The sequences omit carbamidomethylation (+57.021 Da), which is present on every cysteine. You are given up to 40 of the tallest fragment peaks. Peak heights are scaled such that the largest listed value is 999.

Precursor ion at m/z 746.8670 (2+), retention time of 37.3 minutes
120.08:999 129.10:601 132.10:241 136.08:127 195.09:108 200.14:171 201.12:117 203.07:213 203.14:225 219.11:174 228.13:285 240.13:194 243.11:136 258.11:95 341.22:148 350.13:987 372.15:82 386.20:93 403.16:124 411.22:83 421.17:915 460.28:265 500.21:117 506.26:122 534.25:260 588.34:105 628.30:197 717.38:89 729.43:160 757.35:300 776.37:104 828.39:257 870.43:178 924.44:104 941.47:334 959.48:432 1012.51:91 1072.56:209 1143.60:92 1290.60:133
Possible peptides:
1. SDFAINQEQKEAL	very high, 99%
PTMs: none; Monoisotopic mass: 1491.7205 Da; Intensity explained: 72%; Bonds covered: 9 of 12; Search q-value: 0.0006; From protein: Small ribosomal subunit protein mS39 (PTCD3, Q96EY7); Location: 651-663; Taxon: Homo sapiens; Neutral mass: 1491.719 Da; Cleavage: one end was not made by the enzyme
Identified fragments: immonium F at 120.08; b3 at 350.13; b4 at 421.17; y8 at 959.48; y8-H2O at 941.47; IN internal at 228.13; y4 at 460.28; b5 at 534.25; y1 at 132.10; y2 at 203.14; b2 at 203.07; y9 at 1072.56; FA internal at 219.11; IN-CO internal at 200.14; NQ internal at 243.11; b11 at 1290.60; b4-H2O at 403.16; a5 at 506.26; NQEQ internal at 500.21; y5 at 588.34; b7 at 776.37; QE internal at 258.11; EQK internal at 386.20; y10 at 1143.60; y6 at 717.38; NQE internal at 372.15

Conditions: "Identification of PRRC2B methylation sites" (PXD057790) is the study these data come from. Organism: Homo sapiens. Recorded for this sample: strain: HEK 293T; extract: chymotrypsin digest. Peptides were produced with chymotrypsin as the protease. Spectra were recorded on Q Exactive using HCD fragmentation.